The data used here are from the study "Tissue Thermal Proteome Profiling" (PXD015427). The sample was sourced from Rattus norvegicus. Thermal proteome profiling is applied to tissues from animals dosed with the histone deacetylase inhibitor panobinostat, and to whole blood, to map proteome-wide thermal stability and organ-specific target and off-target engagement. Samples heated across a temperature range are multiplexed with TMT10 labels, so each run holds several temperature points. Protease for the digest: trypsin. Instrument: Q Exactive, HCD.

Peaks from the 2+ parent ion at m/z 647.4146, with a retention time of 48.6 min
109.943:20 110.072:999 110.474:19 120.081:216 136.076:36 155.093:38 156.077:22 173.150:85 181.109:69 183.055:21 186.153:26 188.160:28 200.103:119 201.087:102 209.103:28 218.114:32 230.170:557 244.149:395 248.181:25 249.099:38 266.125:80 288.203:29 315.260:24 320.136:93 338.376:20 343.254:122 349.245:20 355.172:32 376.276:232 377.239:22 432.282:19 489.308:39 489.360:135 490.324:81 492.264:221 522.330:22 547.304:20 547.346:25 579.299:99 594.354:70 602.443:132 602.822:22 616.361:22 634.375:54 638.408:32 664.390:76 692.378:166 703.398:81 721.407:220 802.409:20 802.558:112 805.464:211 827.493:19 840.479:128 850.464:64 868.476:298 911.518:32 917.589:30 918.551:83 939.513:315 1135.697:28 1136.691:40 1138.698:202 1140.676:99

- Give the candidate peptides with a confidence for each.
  {"[TMT6plex]-FDSLLLK[TMT6plex]": "99%"}

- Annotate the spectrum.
  376.276 y1 | 489.360 y2 | 602.443 y3 | 802.558 y5 | 917.589 y6 | 377.239 b1 | 492.264 b2 | 579.299 b3 | 692.378 b4 | 805.464 b5 | 918.551 b6 | 349.245 a1 | 664.390 a4 | 638.408 parent-H2O 2+ | 120.081 imm F | 230.170 tag ion

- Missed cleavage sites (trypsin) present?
  Zero.

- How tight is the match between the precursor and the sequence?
  Theory gives m/z 647.4128; the error is then +2.8 ppm.